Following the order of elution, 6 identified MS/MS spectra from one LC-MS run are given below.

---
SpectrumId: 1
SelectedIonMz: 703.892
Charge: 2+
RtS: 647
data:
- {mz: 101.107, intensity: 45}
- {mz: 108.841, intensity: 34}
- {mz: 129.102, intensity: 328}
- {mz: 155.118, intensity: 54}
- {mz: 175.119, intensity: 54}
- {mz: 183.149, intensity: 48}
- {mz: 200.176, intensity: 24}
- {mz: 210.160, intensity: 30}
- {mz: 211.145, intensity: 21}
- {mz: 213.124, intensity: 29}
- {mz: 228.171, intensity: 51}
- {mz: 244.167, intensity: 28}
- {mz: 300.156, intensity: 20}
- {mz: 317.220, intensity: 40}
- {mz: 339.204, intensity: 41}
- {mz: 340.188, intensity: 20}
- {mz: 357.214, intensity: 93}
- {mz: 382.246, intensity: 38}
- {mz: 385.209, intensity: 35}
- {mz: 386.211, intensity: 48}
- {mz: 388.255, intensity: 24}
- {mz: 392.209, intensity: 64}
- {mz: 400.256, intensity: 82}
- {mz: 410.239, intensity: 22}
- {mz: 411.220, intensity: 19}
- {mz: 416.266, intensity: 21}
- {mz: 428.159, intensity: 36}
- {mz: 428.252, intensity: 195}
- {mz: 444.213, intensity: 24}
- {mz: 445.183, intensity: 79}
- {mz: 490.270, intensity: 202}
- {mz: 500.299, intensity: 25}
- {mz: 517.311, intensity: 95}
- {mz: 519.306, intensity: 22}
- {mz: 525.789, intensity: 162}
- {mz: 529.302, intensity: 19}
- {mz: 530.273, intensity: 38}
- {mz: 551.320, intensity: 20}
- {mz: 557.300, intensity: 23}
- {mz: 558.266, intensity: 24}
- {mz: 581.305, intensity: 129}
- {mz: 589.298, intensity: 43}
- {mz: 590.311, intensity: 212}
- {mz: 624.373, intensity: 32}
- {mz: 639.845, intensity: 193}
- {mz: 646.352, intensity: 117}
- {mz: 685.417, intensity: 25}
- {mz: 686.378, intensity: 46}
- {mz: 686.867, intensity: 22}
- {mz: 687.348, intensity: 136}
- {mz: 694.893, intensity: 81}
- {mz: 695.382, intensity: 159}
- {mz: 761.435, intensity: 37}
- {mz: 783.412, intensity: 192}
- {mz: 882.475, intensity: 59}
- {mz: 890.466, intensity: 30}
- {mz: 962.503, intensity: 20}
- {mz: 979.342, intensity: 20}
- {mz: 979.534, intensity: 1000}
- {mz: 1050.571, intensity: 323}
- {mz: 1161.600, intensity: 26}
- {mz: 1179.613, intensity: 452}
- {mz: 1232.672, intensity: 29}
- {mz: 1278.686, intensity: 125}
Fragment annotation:
101.11,a(1)
175.12,y(1)
200.18,a(2)
210.16,b(2)-H2O
211.15,b(2)-NH3
228.17,b(2)
300.16,internal-VEA
339.20,b(3)-H2O
340.19,b(3)-NH3
357.21,b(3)
392.21,y(7)^2+
400.26,a(4)
410.24,b(4)-H2O
411.22,b(4)-NH3
416.27,y(4)
428.25,b(4)
490.27,y(9)^2+
517.31,y(5)
525.79,y(10)^2+
581.31,y(11)-H2O^2+
590.31,y(11)^2+
624.37,b(6)
639.85,y(12)^2+
646.35,y(6)
694.89,precursor-H2O^2+
695.38,precursor-NH3^2+
761.44,b(7)
783.41,y(7)
882.48,y(8)
890.47,b(8)
962.50,y(9)-NH3
979.53,y(9)
1050.57,y(10)
1161.60,y(11)-H2O
1179.61,y(11)
1232.67,b(12)
1278.69,y(12)
Possible sequences: {"KVEAPVHETAGLR": "99%"}
Formula: C61H103N19O19; Organism: Methanococcus maripaludis

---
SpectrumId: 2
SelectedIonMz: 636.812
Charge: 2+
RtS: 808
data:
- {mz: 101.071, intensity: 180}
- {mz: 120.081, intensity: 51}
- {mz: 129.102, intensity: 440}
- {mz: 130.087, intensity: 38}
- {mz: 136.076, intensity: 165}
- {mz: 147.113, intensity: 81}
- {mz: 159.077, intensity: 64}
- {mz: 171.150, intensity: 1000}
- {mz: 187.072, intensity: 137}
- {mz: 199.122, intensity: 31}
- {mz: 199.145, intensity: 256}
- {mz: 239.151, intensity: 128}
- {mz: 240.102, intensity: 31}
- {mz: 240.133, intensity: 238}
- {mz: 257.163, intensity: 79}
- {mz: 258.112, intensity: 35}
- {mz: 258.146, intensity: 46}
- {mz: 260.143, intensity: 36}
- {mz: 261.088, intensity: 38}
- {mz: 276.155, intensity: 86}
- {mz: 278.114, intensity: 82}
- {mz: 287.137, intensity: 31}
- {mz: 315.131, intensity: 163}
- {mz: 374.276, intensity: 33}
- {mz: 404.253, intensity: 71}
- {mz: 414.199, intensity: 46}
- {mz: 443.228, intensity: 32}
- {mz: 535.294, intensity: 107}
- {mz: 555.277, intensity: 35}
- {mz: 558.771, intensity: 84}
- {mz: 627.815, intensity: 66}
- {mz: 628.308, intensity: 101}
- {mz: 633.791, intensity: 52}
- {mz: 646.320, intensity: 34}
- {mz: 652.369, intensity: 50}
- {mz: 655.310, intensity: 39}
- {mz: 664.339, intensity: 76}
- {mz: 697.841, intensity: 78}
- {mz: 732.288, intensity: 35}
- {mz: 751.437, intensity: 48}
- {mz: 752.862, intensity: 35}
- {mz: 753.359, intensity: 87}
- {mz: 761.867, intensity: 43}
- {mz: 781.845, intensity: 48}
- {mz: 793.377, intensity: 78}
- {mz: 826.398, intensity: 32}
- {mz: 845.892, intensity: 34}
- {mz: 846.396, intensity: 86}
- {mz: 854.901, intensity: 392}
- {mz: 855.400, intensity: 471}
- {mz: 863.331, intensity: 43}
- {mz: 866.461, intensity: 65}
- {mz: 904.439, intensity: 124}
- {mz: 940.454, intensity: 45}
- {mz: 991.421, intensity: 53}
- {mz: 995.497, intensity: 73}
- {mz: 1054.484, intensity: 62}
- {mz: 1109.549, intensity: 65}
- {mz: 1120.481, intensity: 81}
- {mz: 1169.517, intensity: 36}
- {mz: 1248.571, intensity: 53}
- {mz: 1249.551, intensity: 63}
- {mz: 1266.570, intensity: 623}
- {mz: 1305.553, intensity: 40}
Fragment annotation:
129.10,y(1)-H2O
130.09,y(1)-NH3
136.08,immonium Y
147.11,y(1)
261.09,b(2)-NH3
278.11,b(2)
374.28,y(3)
555.28,y(9)^2+
652.37,y(5)
751.44,y(6)
866.46,y(7)
995.50,y(8)
1109.55,y(9)
Possible sequences: {"YNEDVYDVKK": "90%"}
Formula: C57H85N13O20; Organism: Methanococcus maripaludis
Apparently also in the isolation window: VVGEQKPDNFEEMKEK, 3+, precursor 636.32. Ions: b(2) 199.15, y(2) 276.16, y(3) 404.25, y(4) 535.29, y(5) 664.34, y(6) 793.38, y(8) 1054.48, y(9) 1169.52, y(10) 1266.57

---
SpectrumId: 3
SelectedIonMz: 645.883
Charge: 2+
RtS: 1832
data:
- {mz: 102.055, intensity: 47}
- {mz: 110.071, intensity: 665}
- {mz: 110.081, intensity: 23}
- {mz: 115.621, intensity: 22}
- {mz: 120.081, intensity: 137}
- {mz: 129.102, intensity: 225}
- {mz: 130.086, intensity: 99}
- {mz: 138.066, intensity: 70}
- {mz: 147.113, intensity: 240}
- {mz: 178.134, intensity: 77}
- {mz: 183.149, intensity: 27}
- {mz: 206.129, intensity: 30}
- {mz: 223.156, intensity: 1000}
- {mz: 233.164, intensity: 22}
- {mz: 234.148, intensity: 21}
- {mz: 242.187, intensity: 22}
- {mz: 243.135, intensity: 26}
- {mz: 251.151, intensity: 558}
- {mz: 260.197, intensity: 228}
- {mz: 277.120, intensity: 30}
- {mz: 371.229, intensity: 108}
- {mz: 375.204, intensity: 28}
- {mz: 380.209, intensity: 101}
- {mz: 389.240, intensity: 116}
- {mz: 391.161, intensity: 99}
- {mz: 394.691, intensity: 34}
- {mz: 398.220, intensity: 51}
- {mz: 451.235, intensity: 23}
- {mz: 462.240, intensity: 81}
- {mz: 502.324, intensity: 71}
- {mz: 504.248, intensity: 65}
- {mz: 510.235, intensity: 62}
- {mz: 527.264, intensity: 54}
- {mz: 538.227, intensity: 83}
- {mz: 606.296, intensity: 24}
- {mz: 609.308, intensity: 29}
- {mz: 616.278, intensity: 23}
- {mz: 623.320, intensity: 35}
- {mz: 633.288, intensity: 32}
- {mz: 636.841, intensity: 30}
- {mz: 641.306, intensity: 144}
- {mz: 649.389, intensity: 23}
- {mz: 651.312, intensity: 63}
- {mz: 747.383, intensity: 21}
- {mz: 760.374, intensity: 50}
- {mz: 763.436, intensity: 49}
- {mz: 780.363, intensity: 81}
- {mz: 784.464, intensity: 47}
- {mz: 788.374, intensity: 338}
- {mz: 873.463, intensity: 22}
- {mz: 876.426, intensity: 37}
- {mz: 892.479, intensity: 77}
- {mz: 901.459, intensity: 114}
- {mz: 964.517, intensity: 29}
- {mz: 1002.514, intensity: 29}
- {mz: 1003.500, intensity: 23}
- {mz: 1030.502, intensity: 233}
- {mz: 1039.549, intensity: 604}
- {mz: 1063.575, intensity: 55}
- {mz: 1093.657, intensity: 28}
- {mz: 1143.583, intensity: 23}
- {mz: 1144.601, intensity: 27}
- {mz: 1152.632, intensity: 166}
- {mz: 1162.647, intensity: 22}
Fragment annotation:
102.06,immonium E
120.08,immonium F
129.10,y(1)-H2O
130.09,y(1)-NH3
147.11,y(1)
234.15,y(2)
462.24,y(4)
609.31,y(5)
964.52,y(8)
1063.58,y(9)
1162.65,y(10)
Possible sequences: {"KVVELLFPMSK": "90%"}
Formula: C61H103N13O15S; Organism: Methanococcus maripaludis
Apparently also in the isolation window: HIFENFIEIK, 2+, precursor 645.35. Ions: b(2) 251.15, y(2) 260.20, y(3) 389.24, b(3) 398.22, y(4) 502.32, b(4) 527.26, b(5) 641.31, y(5) 649.39, y(6) 763.44, b(6) 788.37, y(7) 892.48, b(7) 901.46, b(8) 1030.50, y(8) 1039.55, b(9) 1143.58, y(9) 1152.63

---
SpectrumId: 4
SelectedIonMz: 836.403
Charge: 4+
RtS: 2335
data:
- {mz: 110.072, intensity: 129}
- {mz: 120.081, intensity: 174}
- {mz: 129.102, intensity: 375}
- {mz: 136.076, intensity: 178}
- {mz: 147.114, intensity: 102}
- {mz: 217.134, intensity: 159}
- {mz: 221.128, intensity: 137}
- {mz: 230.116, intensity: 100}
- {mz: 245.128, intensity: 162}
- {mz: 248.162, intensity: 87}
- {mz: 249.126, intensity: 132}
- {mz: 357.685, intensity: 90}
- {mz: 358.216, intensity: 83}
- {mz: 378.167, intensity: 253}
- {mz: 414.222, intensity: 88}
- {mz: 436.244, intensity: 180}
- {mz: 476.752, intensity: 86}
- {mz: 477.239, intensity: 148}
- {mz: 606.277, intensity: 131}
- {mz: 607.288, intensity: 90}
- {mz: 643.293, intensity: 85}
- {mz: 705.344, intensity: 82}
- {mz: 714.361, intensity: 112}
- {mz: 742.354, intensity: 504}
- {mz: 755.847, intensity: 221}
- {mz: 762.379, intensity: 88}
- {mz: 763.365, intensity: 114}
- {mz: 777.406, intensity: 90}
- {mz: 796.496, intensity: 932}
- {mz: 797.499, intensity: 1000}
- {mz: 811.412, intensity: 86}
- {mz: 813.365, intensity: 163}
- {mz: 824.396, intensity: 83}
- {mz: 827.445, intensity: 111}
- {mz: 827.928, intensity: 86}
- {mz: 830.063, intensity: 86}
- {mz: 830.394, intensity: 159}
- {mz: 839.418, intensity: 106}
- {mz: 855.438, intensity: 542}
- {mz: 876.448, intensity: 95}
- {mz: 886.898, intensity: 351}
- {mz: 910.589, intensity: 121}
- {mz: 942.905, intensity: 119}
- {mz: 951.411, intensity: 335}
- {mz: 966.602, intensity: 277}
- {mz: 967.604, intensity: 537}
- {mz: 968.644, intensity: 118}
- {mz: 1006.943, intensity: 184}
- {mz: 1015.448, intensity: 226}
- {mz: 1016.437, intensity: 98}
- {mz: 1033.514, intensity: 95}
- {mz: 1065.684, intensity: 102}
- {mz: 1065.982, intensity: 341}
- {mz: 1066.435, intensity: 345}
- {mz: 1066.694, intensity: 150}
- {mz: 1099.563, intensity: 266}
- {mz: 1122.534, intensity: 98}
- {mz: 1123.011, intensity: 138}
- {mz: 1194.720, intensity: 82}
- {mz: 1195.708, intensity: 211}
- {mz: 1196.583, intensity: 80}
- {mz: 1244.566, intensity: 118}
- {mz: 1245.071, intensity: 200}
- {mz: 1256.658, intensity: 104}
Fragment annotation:
110.07,immonium H
120.08,immonium F
129.10,y(1)-H2O
136.08,immonium Y
147.11,y(1)
248.16,y(2)
358.22,internal-LPF
414.22,b(3)
436.24,y(4)
476.75,b(8)^2+
643.29,b(5)
714.36,a(6)
742.35,b(6)
755.85,y(12)^2+
777.41,b(13)-NH3^2+
813.37,y(13)^2+
827.45,a(7)
830.06,y(20)^3+
830.39,y(20)^3+ M+1
855.44,b(7)
886.90,y(14)^2+
942.91,y(15)-NH3^2+
951.41,y(15)^2+
1006.94,y(16)-NH3^2+
1015.45,y(16)^2+
1033.51,y(8)
1065.98,y(17)^2+
1099.56,b(9)
1122.53,y(18)^2+
1196.58,y(9)
1244.57,y(20)^2+
1245.07,y(20)^2+ M+1
Possible sequences: {"LYHDNVLPFLTQEFDGEQYYRYDSTTK": "99%"}
Formula: C153H216N36O49; Organism: Methanococcus maripaludis
Apparently also in the isolation window: TFEVEVGIPPASALIK, 2+, precursor 835.98. Ions: b(2) 249.13, b(3) 378.17, b(4) 477.24, b(5) 606.28, y(8) 796.50, y(10) 966.60, y(12) 1194.72

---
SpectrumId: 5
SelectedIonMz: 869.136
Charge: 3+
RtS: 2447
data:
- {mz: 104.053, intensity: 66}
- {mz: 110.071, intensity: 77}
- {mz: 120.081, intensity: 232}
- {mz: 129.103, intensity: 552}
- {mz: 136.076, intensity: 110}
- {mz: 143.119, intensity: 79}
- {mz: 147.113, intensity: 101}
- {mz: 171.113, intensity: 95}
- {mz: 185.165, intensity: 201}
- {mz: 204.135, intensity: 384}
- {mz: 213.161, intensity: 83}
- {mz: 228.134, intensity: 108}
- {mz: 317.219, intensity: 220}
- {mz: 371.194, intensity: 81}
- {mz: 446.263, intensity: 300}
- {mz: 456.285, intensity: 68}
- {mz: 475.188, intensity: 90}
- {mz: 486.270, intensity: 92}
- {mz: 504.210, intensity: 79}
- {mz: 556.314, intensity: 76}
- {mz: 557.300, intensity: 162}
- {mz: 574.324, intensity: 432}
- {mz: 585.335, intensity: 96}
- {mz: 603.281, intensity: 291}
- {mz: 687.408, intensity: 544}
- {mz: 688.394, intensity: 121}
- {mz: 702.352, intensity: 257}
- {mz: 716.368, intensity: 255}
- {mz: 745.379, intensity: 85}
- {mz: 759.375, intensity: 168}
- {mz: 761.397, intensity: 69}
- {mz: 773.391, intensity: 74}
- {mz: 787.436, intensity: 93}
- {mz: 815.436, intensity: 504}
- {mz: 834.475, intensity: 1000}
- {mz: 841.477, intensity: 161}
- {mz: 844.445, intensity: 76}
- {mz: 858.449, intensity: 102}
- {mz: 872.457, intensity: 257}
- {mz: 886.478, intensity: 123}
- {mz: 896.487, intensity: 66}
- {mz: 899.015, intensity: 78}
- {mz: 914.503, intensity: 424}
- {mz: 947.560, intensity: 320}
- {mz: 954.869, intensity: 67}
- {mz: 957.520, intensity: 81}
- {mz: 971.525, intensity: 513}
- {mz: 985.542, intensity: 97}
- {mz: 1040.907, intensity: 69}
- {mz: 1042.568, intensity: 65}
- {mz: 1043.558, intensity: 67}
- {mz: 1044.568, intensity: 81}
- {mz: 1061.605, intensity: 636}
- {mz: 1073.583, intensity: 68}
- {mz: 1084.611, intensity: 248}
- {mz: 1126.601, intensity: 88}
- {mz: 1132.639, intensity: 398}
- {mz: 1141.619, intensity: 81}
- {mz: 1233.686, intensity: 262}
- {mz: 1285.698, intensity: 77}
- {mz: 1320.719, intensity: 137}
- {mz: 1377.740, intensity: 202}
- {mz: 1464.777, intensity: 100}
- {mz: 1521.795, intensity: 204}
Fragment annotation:
104.05,immonium M
120.08,immonium F
129.10,y(1)-H2O
143.12,internal-GL-CO
147.11,y(1)
171.11,internal-GL
185.17,a(2)
204.14,y(2)
213.16,b(2)
228.13,internal-NL
317.22,y(3)
371.19,internal-IQE
446.26,y(4)
456.29,b(4)
475.19,internal-DEMV
486.27,b(9)^2+
504.21,internal-KDEM
556.31,y(5)-H2O
557.30,y(5)-NH3
574.32,y(5)
687.41,y(6)
716.37,b(6)
761.40,y(15)^2+
787.44,a(7)
815.44,b(7)
834.48,y(7)
886.48,b(18)^2+
896.49,b(8)-H2O
914.50,b(8)
947.56,y(8)
971.53,b(9)
1044.57,y(9)-NH3
1061.61,y(9)
1084.61,b(10)
1132.64,y(10)
1233.69,y(11)
1285.70,b(13)
1320.72,y(12)
1377.74,y(13)
1464.78,y(14)
1521.80,y(15)
Possible sequences: {"LVKDEMVVGLGSGSTANLFIQELGK": "99%"}
Formula: C115H193N29O37S; Organism: Methanococcus maripaludis

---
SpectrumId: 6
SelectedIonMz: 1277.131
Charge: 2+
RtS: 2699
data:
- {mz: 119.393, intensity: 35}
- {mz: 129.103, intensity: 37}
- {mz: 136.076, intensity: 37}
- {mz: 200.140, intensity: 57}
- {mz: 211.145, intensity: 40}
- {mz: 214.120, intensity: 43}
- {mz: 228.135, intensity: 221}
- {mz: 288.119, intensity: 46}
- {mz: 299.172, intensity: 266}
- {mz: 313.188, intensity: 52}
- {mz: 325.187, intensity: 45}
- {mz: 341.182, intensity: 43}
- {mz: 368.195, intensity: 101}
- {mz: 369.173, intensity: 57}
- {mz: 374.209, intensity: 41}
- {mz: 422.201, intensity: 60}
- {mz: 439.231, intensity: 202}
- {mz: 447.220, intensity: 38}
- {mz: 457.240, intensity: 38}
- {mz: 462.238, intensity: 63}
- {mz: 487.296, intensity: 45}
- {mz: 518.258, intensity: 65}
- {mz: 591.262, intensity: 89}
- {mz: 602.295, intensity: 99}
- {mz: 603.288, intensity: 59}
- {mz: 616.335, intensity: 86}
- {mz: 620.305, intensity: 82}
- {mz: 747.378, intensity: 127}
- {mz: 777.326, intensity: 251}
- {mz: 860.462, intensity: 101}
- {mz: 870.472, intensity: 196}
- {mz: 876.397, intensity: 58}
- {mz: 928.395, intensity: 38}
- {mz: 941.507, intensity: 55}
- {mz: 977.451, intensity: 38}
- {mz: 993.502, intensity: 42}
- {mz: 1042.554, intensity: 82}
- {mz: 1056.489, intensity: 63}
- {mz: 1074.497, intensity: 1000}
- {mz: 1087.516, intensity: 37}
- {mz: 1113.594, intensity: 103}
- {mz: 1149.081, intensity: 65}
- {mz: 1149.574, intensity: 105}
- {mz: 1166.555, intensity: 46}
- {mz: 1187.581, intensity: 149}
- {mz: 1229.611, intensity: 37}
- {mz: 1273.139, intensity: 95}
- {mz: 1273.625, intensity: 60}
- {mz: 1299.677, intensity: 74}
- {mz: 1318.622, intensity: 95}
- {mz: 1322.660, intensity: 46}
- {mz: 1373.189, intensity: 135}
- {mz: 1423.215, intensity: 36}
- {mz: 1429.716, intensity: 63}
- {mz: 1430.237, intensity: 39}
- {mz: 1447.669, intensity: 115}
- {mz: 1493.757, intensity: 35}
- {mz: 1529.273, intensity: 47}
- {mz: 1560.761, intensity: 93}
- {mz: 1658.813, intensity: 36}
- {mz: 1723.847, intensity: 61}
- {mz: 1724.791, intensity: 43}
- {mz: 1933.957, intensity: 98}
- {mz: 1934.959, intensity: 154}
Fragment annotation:
129.10,y(1)-H2O
136.08,immonium Y
200.14,a(2)
211.15,internal-PL
228.14,b(2)
299.17,b(3)
374.21,internal-PLY
462.24,b(4)
487.30,internal-PLYL
591.26,y(5)
602.30,b(6)-H2O
603.29,b(6)-NH3
616.34,internal-PLYLE
620.31,b(6)
747.38,internal-PLYLEM
777.33,y(7)
876.40,y(8)
977.45,y(9)
993.50,b(9)
1056.49,y(10)-H2O
1074.50,y(10)
1187.58,y(11)
1318.62,y(12)
1447.67,y(13)
1560.76,y(14)
1933.96,y(17)
1934.96,y(17) M+1
Possible sequences: {"NLAYSAPLYLEMIPTVGEGEEEK": "99%"}
Formula: C114H177N25O39S; Organism: Methanococcus maripaludis
Apparently also in the isolation window: EGTVEDGSAQITVSASAESDEIKDLWATAPAAIAGQDK, 3+, precursor 1277.96. Ions: b(3) 288.12, y(4) 447.22, y(5) 518.26, y(9) 870.47, y(10) 941.51, y(11) 1042.55, y(12) 1113.59, y(13) 1299.68

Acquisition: Species listed for the study: Nitratidesulfovibrio vulgaris str. Hildenborough and Methanococcus maripaludis S2. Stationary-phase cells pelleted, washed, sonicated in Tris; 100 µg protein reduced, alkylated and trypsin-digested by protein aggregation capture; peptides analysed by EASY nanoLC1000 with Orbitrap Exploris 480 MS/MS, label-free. Sample conditions: treatment: monoculture; material: whole cells; medium: CCMA medium, anaerobic, 37 °C; time: stationary phase. Digest: trypsin. Setup: Orbitrap Exploris 480, HCD.